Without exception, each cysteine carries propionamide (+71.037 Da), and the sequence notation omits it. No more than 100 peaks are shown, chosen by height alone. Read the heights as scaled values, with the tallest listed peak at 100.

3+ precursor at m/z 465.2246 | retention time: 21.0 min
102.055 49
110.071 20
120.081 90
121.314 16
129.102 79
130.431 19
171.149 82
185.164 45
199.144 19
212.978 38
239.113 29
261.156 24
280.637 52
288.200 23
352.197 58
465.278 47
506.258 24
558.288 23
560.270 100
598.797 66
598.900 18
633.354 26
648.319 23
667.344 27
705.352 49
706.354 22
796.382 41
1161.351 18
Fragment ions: 102.055: E immonium; 120.081: F immonium; 129.102: y(1)-H2O; 261.156: y(2); 280.637: y(5)++; 558.288: b(6); 560.270: y(5); 705.352: b(7); 706.354: b(7) 13C
Interpretation: KGSVEGFEPSDNK
Match probability: 90%
Mods: none
Formula: C59H92N16O23
Monoisotopic mass: 1392.6521 Da
Mass error: -0.1 ppm
Explained intensity: 43%
Protein match: Signal recognition particle 14 kDa protein (SRP14, A6QQL9)
Organism: Bos taurus
Residues whose order the peaks leave open: K1-G6, P9-D11, N12-K13

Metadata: Sample: Bos taurus. Recorded for this sample: strain: German Holstein; material: kidney cortex and medulla; medium: total mixed ration, 15% crude protein. Proteolysis: trypsin. Instrument: Q Exactive HF.